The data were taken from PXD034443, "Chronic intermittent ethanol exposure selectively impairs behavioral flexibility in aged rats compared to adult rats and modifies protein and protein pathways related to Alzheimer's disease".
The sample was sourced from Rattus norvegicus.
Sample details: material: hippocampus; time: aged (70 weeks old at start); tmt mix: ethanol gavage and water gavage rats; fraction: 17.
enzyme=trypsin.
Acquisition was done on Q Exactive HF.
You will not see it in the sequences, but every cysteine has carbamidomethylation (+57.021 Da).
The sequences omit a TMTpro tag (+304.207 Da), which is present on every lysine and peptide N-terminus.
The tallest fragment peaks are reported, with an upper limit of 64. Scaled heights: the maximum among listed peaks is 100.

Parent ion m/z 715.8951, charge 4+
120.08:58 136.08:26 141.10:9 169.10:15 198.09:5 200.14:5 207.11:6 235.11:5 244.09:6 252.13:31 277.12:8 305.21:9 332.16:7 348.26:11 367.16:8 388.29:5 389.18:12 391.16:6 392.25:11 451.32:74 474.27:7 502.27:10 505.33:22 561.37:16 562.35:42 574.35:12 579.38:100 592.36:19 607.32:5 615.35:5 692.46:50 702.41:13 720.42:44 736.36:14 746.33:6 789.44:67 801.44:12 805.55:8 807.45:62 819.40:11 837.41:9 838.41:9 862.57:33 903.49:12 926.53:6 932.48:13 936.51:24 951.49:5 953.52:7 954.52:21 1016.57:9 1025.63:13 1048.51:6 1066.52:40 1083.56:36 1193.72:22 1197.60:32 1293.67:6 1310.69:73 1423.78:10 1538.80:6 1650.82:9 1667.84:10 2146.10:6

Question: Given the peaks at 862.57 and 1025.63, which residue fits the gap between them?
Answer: The gap amounts to 163.06; the matching residue is tyrosine (Y) at residue mass 163.06.

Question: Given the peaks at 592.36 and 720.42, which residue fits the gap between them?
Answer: The match is glutamine (Q): gap 128.06, residue mass 128.06.

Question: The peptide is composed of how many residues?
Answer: The peptide has 20 residues.

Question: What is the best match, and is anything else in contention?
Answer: SLSQSFENLLDEPAYGLIQK
Probability correct: 0.99

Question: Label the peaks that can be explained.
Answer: 451.32 [y1+] | 579.38 [y2+] | 692.46 [y3+] | 805.55 [y4+] | 862.57 [y5+] | 1025.63 [y6+] | 1193.72 [y8+] | 392.25 [b1+] | 505.33 [b2+] | 592.36 [b3+] | 720.42 [b4+] | 807.45 [b5+] | 954.52 [b6+] | 1083.56 [b7+] | 1197.60 [b8+] | 1310.69 [b9+] | 1423.78 [b10+] | 1538.80 [b11+] | 1667.84 [b12+] | 561.37 [y2-H2O+] | 562.35 [y2-NH3+] | 574.35 [b3-H2O+] | 702.41 [b4-H2O+] | 789.44 [b5-H2O+] | 936.51 [b6-H2O+] | 1293.67 [b9-NH3+] | 1650.82 [b12-NH3+] | 926.53 [a6+] | 141.10 [int(PA-CO)] | 169.10 [int(PA)] | 207.11 [int(SF-CO)] | 235.11 [int(SF)] | 244.09 [int(EN)] | 277.12 [int(FE)] | 332.16 [int(PAY)] | 389.18 [int(PAYG)] | 391.16 [int(FEN)] | 502.27 [int(PAYGL)] | 615.35 [int(PAYGLI)] | 120.08 [immonium F] | 136.08 [immonium Y] | 305.21 [cleaved tag]

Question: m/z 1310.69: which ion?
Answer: m/z 1310.69 corresponds to b9+, i.e. the first 9 residues (SLSQSFENL), charge 1+.

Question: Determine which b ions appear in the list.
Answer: b1, b2, b3, b4, b5, b6, b7, b8, b9, b10, b11 and b12.

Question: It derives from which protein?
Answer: TBC1 domain family member 15 (Tbc1d15, A6IGK4), residues 201 to 220.

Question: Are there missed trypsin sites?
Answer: Missed sites: 0.